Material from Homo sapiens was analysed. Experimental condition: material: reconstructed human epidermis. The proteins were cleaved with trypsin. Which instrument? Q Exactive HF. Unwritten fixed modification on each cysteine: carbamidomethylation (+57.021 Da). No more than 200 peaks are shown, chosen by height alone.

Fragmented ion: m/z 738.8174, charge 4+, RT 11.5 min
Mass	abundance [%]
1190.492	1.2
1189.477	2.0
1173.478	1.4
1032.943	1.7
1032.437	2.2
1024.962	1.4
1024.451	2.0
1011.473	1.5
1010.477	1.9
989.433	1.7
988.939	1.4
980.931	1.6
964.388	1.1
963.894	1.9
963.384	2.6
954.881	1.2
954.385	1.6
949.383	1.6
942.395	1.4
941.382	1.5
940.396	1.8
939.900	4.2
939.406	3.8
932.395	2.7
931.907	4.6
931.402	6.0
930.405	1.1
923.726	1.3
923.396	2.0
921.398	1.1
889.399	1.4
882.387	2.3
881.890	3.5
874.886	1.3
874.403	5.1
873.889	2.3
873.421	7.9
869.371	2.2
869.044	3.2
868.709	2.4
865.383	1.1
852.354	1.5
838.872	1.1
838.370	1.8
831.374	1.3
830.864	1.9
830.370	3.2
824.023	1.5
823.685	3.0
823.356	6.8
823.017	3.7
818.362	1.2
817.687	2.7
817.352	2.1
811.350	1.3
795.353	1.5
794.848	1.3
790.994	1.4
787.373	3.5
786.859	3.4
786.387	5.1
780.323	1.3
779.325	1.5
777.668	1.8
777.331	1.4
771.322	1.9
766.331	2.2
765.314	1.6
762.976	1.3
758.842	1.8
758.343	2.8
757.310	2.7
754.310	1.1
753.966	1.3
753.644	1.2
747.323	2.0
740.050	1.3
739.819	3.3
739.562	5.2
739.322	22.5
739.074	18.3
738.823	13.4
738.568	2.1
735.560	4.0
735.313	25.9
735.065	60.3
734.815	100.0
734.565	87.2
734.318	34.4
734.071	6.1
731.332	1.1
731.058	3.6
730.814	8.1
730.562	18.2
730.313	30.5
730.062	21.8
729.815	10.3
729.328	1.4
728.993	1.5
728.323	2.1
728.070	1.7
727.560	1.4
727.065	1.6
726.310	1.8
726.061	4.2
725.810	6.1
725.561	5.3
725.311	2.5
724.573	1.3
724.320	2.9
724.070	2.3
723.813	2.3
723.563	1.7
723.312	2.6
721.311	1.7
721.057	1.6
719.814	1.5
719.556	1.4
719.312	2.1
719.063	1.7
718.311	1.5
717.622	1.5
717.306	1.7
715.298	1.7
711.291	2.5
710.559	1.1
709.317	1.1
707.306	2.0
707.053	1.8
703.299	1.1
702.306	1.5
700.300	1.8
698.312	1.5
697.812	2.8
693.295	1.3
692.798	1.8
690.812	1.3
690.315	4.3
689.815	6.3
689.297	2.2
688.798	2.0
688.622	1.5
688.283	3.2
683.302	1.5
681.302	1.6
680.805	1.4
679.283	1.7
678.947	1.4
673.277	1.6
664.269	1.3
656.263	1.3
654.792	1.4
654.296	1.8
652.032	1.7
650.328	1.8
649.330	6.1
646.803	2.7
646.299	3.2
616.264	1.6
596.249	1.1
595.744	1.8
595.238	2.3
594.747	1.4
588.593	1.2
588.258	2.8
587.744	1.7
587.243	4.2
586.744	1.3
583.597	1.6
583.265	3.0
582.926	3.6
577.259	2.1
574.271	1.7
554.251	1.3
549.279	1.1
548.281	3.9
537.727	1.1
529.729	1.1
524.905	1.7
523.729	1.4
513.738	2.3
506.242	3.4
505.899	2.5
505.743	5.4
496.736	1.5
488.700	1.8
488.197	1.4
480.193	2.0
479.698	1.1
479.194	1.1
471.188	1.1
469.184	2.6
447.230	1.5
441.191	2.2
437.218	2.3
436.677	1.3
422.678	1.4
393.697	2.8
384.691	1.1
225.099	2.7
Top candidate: no reliable match
Neutral mass: 2951.240 Da